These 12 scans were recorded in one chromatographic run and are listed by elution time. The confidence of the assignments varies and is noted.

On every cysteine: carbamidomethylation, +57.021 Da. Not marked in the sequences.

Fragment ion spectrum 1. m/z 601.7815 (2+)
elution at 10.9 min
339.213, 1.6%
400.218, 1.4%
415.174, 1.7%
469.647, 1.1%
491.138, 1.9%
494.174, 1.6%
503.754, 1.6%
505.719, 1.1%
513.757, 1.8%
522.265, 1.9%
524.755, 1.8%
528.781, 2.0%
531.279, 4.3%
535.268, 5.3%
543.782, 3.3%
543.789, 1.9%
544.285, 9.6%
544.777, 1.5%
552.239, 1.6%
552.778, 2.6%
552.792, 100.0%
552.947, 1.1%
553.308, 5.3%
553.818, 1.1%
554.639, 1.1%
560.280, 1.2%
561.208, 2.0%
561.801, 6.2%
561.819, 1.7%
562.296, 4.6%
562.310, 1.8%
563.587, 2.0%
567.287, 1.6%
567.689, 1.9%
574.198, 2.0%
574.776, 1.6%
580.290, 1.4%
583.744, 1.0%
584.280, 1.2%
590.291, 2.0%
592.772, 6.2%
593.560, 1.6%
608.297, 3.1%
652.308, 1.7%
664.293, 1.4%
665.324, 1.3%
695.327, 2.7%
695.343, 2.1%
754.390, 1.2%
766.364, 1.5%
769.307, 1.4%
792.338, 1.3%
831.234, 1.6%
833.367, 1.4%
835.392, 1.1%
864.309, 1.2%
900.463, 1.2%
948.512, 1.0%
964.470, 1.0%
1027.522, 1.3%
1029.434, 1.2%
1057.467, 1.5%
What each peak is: 339.213 b3-H3PO4 | 505.719 b10-H2O++ | 552.792 p-H3PO4++ | 590.291 y6-H2O | 592.772 p-H2O++ | 608.297 y6 | 664.293 b6-H2O | 695.327 y7 | 766.364 y8 | 835.392 y9-H3PO4 | 1029.434 y10-NH3
First choice: RLS(+79.97)ASSTGSTR
ID confidence: strong, 85%
PTMs: phosphorylation on S3
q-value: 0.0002

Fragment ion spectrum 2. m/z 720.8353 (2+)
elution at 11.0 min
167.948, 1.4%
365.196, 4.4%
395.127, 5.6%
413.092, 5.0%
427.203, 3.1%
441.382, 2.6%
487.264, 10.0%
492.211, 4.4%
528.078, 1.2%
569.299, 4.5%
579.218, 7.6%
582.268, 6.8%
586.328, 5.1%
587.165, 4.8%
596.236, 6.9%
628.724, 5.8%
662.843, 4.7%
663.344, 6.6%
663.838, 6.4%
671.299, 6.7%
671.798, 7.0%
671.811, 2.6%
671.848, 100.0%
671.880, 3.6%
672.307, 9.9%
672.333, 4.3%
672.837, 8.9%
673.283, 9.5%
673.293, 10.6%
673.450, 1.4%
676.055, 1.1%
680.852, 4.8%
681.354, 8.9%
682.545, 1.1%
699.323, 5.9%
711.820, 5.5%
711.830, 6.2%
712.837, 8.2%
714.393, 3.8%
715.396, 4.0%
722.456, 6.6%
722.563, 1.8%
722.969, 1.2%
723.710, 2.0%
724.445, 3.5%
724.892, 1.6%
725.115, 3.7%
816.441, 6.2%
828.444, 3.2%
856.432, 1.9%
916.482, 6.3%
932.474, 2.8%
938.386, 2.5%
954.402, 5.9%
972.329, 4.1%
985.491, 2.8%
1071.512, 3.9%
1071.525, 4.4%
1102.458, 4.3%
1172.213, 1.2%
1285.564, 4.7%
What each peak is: 427.203 b4-H3PO4 | 487.264 y4 | 569.299 y5-NH3 | 586.328 y5 | 671.848 p-H3PO4++ | 711.830 p-H2O++ | 714.393 y6 | 856.432 b8-H3PO4 | 916.482 y8 | 954.402 b8 | 985.491 y9-H3PO4 | 1071.512 b10-H3PO4
First choice: RSNS(+79.97)TTQVSQPR
ID confidence: moderate, 70%
Close rivals: RS(+79.97)NSTTQVSQPR, very weak, 25%
Positional isomers that this scan does not fully resolve.

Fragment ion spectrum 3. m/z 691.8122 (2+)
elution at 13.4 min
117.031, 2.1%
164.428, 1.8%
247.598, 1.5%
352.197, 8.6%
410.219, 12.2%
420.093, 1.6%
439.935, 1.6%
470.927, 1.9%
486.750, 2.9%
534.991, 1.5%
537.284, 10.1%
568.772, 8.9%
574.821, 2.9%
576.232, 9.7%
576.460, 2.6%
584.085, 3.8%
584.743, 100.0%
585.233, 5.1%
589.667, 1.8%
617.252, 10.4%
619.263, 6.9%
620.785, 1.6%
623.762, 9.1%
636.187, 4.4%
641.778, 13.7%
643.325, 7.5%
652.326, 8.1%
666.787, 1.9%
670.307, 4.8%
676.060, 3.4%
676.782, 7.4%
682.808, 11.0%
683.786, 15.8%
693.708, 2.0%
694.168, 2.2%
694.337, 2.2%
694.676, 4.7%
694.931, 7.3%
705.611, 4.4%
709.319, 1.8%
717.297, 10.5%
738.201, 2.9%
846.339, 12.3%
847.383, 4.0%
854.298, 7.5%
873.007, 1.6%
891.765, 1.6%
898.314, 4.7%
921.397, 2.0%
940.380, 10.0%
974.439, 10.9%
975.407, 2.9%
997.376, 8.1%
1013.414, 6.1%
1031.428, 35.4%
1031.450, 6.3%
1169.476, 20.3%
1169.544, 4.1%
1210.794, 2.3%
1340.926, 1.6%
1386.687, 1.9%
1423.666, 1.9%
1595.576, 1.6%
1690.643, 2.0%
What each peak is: 352.197 b3 | 537.284 b5 | 576.232 y9-NH3++ | 584.743 y9++ | 682.808 p-H2O++ | 717.297 y5 | 846.339 y6 | 1013.414 y8-H2O | 1031.428 y8
First choice: TLHGQETY(+79.97)TPR
ID confidence: strong, 90%
PTMs: phosphorylation on Y8

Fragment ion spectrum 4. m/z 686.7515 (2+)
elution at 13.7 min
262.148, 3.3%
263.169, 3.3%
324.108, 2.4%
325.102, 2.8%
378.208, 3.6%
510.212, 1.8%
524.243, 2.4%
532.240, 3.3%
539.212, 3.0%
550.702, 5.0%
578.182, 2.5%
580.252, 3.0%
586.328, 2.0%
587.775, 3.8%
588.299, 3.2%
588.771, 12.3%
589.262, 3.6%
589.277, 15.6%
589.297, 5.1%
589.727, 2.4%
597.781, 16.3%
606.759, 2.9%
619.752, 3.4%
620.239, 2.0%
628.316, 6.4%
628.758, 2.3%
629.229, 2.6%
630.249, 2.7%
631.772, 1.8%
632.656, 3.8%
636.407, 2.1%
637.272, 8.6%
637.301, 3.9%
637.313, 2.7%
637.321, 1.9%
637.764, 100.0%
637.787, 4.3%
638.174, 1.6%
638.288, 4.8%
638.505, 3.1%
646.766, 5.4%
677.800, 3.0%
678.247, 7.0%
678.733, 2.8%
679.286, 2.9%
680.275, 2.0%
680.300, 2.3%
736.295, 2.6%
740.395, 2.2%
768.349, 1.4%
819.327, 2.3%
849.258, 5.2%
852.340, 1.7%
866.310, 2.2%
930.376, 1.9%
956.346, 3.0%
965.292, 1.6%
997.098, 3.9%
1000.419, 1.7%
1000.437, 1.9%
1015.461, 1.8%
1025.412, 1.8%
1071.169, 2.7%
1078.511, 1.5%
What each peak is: 262.148 y2 | 324.108 b2 | 524.243 y4 | 550.702 b9-H3PO4++ | 637.764 p-H3PO4++ | 678.247 p-NH3++ | 849.258 b6 | 866.310 b7-H3PO4
First choice: RS(+79.97)TQS(+79.97)EDFSR
ID confidence: weak, 55%
Close rivals: RS(+79.97)T(+79.97)QSEDFSR, very weak, 35%; RST(+79.97)QS(+79.97)EDFSR, very weak, 10%
Positional isomers that this scan does not fully resolve.

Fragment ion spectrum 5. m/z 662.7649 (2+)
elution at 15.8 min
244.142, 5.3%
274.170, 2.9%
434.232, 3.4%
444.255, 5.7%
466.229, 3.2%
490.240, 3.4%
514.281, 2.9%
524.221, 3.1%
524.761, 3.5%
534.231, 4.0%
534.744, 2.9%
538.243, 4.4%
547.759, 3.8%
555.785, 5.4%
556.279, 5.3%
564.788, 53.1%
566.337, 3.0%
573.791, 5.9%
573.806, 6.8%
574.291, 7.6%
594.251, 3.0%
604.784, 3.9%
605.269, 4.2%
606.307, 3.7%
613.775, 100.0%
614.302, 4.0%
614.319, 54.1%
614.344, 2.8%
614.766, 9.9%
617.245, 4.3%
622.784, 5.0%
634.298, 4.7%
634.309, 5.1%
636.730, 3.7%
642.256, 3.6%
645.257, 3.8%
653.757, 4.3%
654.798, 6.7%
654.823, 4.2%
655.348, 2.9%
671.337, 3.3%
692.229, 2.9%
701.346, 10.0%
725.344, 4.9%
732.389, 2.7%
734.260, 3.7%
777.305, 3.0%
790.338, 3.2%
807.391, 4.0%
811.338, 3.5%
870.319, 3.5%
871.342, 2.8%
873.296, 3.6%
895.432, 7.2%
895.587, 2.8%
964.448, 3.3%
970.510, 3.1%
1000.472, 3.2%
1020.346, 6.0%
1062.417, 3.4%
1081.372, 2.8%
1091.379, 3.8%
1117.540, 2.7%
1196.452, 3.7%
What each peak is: 244.142 b2 | 434.232 y4 | 524.221 b4 | 613.775 p-H3PO4++ | 634.309 y6 | 653.757 p-H2O++ | 870.319 y8-H3PO4 | 873.296 b7-H2O | 1020.346 b8 | 1081.372 y9 | 1091.379 b9
First choice: SRLS(+79.97)S(+79.97)AEEASK
ID confidence: strong, 90%
Close rivals: S(+79.97)RLSS(+79.97)AEEASK, very weak, 5%
Positional isomers that this scan does not fully resolve.
PTMs: phosphorylation on S4 and phosphorylation on S5
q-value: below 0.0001

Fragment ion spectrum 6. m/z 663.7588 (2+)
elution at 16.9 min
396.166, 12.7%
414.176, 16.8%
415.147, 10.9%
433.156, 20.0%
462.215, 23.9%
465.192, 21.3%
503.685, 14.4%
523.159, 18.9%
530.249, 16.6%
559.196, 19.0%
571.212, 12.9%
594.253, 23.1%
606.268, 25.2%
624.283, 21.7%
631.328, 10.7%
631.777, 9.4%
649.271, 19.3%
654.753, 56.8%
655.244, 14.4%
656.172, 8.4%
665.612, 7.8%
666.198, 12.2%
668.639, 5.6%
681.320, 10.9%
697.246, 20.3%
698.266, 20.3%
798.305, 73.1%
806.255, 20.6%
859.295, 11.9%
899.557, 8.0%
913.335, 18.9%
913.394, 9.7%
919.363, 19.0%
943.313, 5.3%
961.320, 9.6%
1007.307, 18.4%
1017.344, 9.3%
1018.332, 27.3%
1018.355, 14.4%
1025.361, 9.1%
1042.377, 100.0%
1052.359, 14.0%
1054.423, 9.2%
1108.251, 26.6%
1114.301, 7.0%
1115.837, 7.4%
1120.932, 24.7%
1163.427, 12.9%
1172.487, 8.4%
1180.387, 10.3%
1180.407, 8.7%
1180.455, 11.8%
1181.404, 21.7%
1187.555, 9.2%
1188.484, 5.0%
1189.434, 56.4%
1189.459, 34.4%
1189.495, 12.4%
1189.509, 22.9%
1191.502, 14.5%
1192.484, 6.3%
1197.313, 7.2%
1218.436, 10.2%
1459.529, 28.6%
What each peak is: 396.166 b3-H2O | 414.176 b3 | 433.156 int EDTS | 654.753 p-H2O++ | 655.244 p-NH3++ | 697.246 y5 | 798.305 y6 | 913.335 y7 | 1017.344 b8 | 1025.361 y8-NH3 | 1042.377 y8 | 1180.407 b9 | 1189.434 y9
First choice: HFEDTSY(+79.97)GYK
ID confidence: moderate, 80%
Close rivals: HFEDTSYGY(+79.97)K, very weak, 20%
Positional isomers that this scan does not fully resolve.

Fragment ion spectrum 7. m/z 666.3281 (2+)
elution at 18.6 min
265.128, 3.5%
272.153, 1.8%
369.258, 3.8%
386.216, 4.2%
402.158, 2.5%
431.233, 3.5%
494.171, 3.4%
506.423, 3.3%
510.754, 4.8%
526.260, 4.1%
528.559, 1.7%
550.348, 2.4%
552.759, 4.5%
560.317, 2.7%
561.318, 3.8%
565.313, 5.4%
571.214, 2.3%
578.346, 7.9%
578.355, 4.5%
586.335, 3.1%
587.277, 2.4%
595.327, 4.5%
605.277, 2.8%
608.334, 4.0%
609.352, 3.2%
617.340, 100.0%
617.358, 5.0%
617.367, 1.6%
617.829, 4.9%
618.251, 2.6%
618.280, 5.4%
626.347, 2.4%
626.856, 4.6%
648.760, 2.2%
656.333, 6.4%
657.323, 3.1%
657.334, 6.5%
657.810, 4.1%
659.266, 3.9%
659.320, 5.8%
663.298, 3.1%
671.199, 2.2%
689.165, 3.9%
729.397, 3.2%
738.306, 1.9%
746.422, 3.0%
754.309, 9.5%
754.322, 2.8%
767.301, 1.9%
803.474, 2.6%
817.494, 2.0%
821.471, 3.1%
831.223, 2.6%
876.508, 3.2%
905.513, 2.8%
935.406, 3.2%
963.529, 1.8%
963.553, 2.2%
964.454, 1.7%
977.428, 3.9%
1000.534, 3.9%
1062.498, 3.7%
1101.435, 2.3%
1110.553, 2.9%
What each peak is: 431.233 y4-H3PO4 | 550.348 a5 | 560.317 y11-H3PO4++ | 561.318 b5-NH3 | 578.346 b5 | 617.340 p-H3PO4++ | 656.333 y7-H3PO4 | 657.323 p-H2O++ | 657.810 p-NH3++ | 729.397 b7-NH3 | 746.422 b7 | 754.309 y7 | 963.529 y10-H3PO4 | 964.454 y9 | 1000.534 b10-H3PO4
First choice: NRPPLPAGT(+79.97)NSK
ID confidence: weak, 60%
Close rivals: NRPPLPAGTNS(+79.97)K, weak, 40%
Positional isomers that this scan does not fully resolve.

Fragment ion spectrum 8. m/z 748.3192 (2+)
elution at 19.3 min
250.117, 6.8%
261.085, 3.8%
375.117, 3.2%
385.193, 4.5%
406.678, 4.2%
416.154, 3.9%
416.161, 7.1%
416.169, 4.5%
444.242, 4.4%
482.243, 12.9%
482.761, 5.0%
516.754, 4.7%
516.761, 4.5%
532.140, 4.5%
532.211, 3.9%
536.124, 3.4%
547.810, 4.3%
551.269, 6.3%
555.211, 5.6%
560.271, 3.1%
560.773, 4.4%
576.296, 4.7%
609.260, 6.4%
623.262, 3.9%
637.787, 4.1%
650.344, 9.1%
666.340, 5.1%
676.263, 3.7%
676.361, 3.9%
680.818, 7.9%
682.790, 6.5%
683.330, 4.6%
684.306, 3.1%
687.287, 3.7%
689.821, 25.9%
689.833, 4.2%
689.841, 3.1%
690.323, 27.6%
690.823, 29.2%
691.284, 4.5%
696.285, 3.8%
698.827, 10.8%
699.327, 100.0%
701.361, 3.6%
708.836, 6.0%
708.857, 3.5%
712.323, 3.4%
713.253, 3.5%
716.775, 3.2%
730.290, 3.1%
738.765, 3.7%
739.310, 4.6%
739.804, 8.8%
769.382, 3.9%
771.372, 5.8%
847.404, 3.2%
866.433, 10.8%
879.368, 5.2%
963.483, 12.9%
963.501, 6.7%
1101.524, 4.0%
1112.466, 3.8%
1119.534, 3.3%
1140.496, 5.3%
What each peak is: 699.327 p-H3PO4++ | 739.310 p-H2O++ | 739.804 p-NH3++
First choice: RYYS(+79.97)IDDNQNK
ID confidence: very weak, 30%
Close rivals: RYY(+79.97)SIDDNQNK, very weak, 20%; RY(+79.97)YSIDDNQNK, very weak, 10%
Positional isomers that this scan does not fully resolve.

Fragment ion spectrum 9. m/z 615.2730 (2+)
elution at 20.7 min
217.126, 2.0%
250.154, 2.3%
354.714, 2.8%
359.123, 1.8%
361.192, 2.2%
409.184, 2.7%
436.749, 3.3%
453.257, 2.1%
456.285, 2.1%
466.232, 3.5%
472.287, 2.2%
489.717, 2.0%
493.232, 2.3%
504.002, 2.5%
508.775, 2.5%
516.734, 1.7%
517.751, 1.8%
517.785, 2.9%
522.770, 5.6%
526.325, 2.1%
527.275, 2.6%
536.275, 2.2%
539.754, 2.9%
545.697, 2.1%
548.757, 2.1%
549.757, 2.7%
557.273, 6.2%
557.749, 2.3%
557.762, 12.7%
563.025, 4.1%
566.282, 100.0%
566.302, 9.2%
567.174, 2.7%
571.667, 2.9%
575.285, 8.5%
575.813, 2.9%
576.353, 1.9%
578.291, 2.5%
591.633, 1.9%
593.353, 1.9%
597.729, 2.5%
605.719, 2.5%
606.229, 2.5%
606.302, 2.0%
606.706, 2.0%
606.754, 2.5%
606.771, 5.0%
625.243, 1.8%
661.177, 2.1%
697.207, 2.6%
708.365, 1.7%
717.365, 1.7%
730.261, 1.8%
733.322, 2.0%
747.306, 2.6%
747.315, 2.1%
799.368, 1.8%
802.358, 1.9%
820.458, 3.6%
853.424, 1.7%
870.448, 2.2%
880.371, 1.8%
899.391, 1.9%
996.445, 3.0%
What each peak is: 359.123 b3 | 493.232 y7++ | 508.775 y8-H3PO4++ | 548.757 y8-H2O++ | 557.749 y8++ | 566.282 p-H3PO4++ | 606.754 p-NH3++ | 708.365 y5 | 747.306 b6-H3PO4 | 853.424 y6-H2O
First choice: DENYRS(+79.97)LPR
ID confidence: moderate, 65%
Close rivals: DENY(+79.97)RSLPR, very weak, 30%
Positional isomers that this scan does not fully resolve.

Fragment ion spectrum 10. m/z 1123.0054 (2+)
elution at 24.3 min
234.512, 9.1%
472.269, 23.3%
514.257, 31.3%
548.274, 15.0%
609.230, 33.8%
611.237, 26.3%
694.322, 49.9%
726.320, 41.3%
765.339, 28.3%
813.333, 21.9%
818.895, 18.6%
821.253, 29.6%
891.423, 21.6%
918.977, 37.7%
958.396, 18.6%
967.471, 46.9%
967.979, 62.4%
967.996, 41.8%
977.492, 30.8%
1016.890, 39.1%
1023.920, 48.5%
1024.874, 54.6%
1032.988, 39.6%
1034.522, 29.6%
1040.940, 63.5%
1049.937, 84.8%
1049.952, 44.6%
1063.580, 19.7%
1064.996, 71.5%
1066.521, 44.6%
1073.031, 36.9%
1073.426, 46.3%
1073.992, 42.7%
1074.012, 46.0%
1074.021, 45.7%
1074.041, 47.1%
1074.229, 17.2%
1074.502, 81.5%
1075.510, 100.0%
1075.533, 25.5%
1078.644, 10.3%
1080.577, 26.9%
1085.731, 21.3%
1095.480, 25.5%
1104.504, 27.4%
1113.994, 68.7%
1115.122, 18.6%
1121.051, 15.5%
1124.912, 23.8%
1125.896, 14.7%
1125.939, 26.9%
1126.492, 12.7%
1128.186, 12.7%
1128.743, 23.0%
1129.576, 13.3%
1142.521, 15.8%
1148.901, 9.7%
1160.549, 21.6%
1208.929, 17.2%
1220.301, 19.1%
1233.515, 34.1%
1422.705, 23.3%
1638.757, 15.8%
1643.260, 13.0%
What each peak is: 472.269 y4 | 609.230 b6 | 726.320 y6 | 765.339 b7 | 813.333 y7 | 818.895 y15++ | 967.471 y18++ | 967.979 y18++ iso1 | 1040.940 b20-H2O++ | 1049.952 b20++ | 1074.012 p-H3PO4++ | 1113.994 p-H2O++ | 1142.521 b11-H2O | 1160.549 b11
First choice: GSS(+79.97)PSIRPIQGSQGSSS(+79.97)PVEK
ID confidence: very weak, 35%
Close rivals: GSS(+79.97)PSIRPIQGSQGS(+79.97)SSPVEK, very weak, 15%; GSS(+79.97)PSIRPIQGSQGSS(+79.97)SPVEK, very weak, 10%; GSS(+79.97)PSIRPIQGS(+79.97)QGSSSPVEK, very weak, 10%
Positional isomers that this scan does not fully resolve.

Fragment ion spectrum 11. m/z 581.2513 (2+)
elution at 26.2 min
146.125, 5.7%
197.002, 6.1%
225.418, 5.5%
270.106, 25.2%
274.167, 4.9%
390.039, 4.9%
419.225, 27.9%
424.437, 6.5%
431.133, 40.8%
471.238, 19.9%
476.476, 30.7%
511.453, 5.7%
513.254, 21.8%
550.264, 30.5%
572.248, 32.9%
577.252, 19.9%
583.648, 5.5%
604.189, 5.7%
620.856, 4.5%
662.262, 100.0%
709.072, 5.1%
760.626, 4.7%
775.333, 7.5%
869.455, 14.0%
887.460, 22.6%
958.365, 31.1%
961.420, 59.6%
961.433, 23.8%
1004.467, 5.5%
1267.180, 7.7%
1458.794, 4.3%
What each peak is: 419.225 y4 | 572.248 p-H2O++ | 662.262 y5 | 775.333 y6 | 958.365 b7 | 961.420 y7
First choice: AEWLY(+79.97)SQGK
ID confidence: very strong, 99%
PTMs: phosphorylation on Y5
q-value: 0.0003

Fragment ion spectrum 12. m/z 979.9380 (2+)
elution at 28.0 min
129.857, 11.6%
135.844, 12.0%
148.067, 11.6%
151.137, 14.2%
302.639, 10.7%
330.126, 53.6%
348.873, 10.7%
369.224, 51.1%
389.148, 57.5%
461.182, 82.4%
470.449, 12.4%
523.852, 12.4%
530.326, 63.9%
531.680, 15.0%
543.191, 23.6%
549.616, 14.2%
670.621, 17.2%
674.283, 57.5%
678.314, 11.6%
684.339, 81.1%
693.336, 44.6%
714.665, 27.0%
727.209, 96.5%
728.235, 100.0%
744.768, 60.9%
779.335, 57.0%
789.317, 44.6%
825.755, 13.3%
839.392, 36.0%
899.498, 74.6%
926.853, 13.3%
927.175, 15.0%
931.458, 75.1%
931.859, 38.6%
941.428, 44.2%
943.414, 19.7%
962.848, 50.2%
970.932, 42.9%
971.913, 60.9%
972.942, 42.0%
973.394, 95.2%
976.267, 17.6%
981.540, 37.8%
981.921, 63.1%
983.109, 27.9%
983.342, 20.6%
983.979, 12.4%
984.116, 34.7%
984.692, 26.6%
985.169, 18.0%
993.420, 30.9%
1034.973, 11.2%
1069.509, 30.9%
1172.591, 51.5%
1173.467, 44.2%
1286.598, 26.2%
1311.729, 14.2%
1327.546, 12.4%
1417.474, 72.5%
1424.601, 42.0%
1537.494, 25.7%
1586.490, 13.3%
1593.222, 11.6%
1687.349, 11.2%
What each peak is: 389.148 b3 | 674.283 b6 | 789.317 b7 | 941.428 y7 | 970.932 p-H2O++ | 1069.509 y8
First choice: DCLADVDTKPAY(+79.97)QNLR
ID confidence: strong, 90%
PTMs: phosphorylation on Y12
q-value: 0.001

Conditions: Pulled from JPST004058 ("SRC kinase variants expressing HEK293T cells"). The sample was prepared from Homo sapiens. Sample conditions: strain: HEK293T; material: cell lysate; extract: TiO2 phosphopeptide enrichment. Digestion protease: trypsin.